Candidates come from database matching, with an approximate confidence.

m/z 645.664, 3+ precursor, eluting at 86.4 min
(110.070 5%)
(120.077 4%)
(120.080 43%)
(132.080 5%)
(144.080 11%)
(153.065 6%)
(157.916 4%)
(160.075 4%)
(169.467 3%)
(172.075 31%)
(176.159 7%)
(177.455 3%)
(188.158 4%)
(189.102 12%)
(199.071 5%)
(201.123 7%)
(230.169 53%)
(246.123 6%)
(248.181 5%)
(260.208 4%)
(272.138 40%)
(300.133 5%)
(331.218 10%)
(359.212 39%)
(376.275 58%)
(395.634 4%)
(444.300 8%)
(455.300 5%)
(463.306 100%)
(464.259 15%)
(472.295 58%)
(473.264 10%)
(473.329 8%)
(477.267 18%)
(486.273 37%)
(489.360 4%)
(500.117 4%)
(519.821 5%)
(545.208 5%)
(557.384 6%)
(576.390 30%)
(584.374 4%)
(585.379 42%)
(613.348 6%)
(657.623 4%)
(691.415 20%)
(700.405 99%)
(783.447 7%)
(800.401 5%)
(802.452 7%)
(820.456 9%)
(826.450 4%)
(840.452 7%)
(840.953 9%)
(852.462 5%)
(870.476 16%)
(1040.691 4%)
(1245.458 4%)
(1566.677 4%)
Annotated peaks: 376.275 y1 +K[+229.1629] | 463.306 y2 +S | 576.390 y3 +L | 691.415 y4 +D | 820.456 y5 +E | 359.212 b1 +[+229.1629]-E | 472.295 b2 +L | 585.379 b3 +L | 700.405 b4 +D | 802.452 y5-18 | 783.447 b5-18 | 870.476 b6-98 | 331.218 a1 | 444.300 a2 | 557.384 a3 | 201.123 int LS | 120.080 imm F | 230.169 whole tag
Proposed peptide: [+229.1629]-ELLDTS[+79.9663]FEDLSK[+229.1629] (prob. 0.55); else [+229.1629]-ELLDT[+79.9663]SFEDLSK[+229.1629] (prob. 0.45)
The peaks do not settle the modification site.
Source protein: Ribonuclease P protein subunit p38 (RPP38, P78345)
Location: 230-241
Species: Homo sapiens
Measured neutral mass: 1933.970 Da

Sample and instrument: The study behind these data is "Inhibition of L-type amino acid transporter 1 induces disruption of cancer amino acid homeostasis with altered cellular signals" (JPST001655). The biological source of the sample is Homo sapiens. Recorded for this sample: material: biliary tract cancer cells; strain: KKU-100; time: 30 min; extract: Fe(III)-IMAC phosphopeptide enrichment. The proteins were cleaved with trypsin. The instrument used was Q Exactive.